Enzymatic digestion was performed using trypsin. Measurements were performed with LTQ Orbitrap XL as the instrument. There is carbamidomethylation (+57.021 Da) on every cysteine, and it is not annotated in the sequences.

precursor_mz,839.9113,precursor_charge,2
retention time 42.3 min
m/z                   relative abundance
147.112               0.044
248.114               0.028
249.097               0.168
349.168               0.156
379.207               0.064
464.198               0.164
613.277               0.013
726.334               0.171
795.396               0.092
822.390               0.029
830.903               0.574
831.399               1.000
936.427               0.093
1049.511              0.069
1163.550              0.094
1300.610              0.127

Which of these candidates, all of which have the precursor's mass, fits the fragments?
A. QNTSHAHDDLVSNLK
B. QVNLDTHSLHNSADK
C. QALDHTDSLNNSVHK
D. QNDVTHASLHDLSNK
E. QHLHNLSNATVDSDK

E fits best. Looking at matched b and y ions, we get 1 for A, 2 for B, 1 for C, 1 for D and 8 for E.

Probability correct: 99%
Fragment matches: 147.112 [y1], 349.168 [y3], 464.198 [y4], 936.427 [y9], 1049.511 [y10], 1163.550 [y11], 1300.610 [y12], 379.207 [b3], 248.114 [b2-H2O], 249.097 [b2-NH3], 613.277 [b5-NH3], 830.903 [precursor-H2O²⁺], 831.399 [precursor-NH3²⁺]